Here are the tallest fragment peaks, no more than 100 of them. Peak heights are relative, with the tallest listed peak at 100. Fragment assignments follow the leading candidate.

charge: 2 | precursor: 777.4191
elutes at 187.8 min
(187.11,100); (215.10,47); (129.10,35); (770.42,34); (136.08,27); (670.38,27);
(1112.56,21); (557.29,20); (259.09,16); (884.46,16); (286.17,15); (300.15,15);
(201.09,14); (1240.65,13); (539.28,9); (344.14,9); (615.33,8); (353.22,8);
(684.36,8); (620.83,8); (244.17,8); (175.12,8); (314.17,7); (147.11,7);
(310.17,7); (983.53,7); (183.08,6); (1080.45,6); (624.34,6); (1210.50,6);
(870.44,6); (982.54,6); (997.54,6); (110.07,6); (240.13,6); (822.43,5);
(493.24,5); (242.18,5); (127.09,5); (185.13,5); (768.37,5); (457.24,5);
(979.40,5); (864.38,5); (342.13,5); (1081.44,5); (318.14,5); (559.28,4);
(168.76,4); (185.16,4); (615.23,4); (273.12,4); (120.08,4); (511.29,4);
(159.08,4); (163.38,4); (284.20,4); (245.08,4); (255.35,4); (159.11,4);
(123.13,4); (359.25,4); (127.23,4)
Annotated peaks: y7 (770.42) | b6 (670.38) | y10 (1112.56) | b5 (557.29) | y8 (884.46) | a3 (286.17) | b2 (201.09) | y11 (1240.65) | b5-18 (539.28) | y11^2 (620.83) | y1 (175.12) | b3 (314.17) | b2-18 (183.08) | y9 (997.54)
What it could be:
1) (+42.01)-SAIKDLNPNAEIAR, probability 0.99
Theoretical neutral mass: 1552.8209 Da; Share of listed intensity explained: 30%; From protein: T-complex protein 1 subunit zeta (TRIADDRAFT_38421, B3SAN6); Order not shown by the fragments: S1-A2, P8-A13
Looks chimeric with: DVEETDYDEFYK, charge 2, m/z 776.82; its peaks: y1 (147.11) | b2 (215.10) | y2 (310.17) | b3 (344.14) | y3 (457.24) | y6 (864.38) | y8 (1080.45)

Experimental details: The sample was sourced from Trichoplax sp. H2. Recorded for this sample: material: whole animals. Protease: trypsin. The measurements used Q Exactive as the mass spectrometer and HCD for fragmentation.